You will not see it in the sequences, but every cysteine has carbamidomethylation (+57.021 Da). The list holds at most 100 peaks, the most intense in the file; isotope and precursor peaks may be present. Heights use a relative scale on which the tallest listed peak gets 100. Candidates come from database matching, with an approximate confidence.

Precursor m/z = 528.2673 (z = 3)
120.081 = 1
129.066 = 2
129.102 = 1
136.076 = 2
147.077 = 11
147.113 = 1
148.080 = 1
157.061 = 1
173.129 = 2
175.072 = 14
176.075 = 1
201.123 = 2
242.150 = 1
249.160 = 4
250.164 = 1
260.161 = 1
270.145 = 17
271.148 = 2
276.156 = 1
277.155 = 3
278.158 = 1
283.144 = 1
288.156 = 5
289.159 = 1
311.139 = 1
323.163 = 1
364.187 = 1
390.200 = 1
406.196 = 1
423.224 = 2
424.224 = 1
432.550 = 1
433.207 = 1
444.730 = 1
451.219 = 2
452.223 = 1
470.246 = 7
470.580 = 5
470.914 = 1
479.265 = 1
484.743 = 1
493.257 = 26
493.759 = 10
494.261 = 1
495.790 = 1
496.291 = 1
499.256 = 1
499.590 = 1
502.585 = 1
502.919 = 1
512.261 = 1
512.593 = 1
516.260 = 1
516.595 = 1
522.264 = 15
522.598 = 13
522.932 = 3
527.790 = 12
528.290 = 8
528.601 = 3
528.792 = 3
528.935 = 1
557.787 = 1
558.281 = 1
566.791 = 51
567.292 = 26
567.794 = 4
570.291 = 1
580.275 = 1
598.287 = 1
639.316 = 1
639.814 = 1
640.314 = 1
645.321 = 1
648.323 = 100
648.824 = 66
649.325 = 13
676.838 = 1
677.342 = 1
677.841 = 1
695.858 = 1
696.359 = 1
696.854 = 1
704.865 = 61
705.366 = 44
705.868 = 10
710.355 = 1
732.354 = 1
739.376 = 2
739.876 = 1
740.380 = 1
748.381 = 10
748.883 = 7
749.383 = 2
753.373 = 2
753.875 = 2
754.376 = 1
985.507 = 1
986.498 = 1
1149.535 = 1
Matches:
  SSLYFPRSPSANEK | 90%
Mods: none
Chemical formula: C70H107N19O23
Mass error: +0.9 ppm
Intensity explained: 93%
Cleavages seen: 11 of 13
Precursor neutral mass: 1581.780 Da
Matched peaks: Imm-F 120.08, y1-H2O+ 129.10, Imm-Y 136.08, a2+ 147.08, y1+ 147.11, a2+ iso1 148.08, b2-H2O+ 157.06, internal SL-CO 173.13, b2+ 175.07, b2+ iso1 176.08, internal SL 201.12, internal LY-CO 249.16, internal LY-CO iso1 250.16, a3+ 260.16, b3-H2O+ 270.15, b3-H2O+ iso1 271.15, y2+ 276.16, internal LY 277.16, internal LY iso1 278.16, internal YF-CO 283.14, b3+ 288.16, b3+ iso1 289.16, internal YF 311.14, y6++ 323.16, internal SLY 364.19, y3+ 390.20, a4+ 423.22, internal LYF 424.22, y11+++ 432.55, b4-H2O+ 433.21, y8++ 444.73, b4+ 451.22, b4+ iso1 452.22, y12+++ 470.25, y12+++ iso1 470.58, y12+++ iso2 470.91, y9-NH3++ 484.74, y9++ 493.26, y9++ iso1 493.76, y9++ iso2 494.26, y13+++ 499.26, y13+++ iso1 499.59, precursor-H2O+++ 522.26, precursor-H2O+++ iso1 522.60, precursor-H2O+++ iso2 522.93, y10-H2O++ 557.79, y10-NH3++ 558.28, y10++ 566.79, y10++ iso1 567.29, y10++ iso2 567.79, a5+ 570.29, b5-H2O+ 580.28, b5+ 598.29, y11-H2O++ 639.32, y11-NH3++ 639.81, y11-NH3++ iso1 640.31, y6+ 645.32, y11++ 648.32, y11++ iso1 648.82, y11++ iso2 649.33, y12-H2O++ 695.86, y12-H2O++ iso1 696.36, y12-H2O++ iso2 696.85, y12++ 704.87, y12++ iso1 705.37, y12++ iso2 705.87, y7+ 732.35, y13-H2O++ 739.38, y13-H2O++ iso1 739.88, y13-H2O++ iso2 740.38, y13++ 748.38, y13++ iso1 748.88, y13++ iso2 749.38, y9+ 985.51

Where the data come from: Recorded for this sample: run type: standard. The fragmentation method was HCD. These are synthetic peptides, not a digest.